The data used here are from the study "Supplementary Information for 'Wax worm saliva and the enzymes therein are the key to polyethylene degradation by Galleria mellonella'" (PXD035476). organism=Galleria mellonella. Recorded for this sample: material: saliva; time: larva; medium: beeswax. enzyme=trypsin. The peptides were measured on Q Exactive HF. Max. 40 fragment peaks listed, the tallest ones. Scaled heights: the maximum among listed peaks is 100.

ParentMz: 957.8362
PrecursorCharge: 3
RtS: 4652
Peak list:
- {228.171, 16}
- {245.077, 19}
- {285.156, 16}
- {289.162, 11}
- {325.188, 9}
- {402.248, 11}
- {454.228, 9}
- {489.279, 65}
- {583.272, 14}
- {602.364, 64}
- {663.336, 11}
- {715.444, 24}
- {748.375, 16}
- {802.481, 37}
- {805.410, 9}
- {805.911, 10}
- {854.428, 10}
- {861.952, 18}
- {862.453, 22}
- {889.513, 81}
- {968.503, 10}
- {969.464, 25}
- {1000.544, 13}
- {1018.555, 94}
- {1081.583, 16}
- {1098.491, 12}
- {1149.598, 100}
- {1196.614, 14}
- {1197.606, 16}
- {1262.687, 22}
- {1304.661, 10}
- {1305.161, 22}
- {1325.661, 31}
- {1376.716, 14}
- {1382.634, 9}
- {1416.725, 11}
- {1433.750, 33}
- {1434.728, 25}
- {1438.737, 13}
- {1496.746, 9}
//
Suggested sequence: KVPLNEETGIDELGNLMESSILSLNR (almost certain, 99%)
PTMs: none
Formula: C122H207N33O44S
Calculated mass: 2870.4695 Da
Precursor error: +6.0 ppm
Intensity explained: 84%
Backbone bonds with an ion: 17 of 25
Order not shown by the fragments: K1-V2, P3-G9, N25-R26
Fragment ions: 228.171 is b2, 245.077 is DE internal, 285.156 is LGN internal, 289.162 is y2, 325.188 is PLN internal, 402.248 is y3, 454.228 is PLNE internal, 489.279 is y4, 583.272 is PLNEE internal, 602.364 is y5, 663.336 is b12++, 715.444 is y6, 802.481 is y7, 805.410 is b15++, 805.911 is b15++ 13C, 861.952 is b16++, 862.453 is b16++ 13C, 889.513 is y8, 968.503 is b9, 1000.544 is y9-H2O, 1018.555 is y9, 1081.583 is b10, 1149.598 is y10, 1196.614 is b11, 1262.687 is y11, 1325.661 is b12, 1376.716 is y12, 1416.725 is y13-NH3, 1433.750 is y13, 1438.737 is b13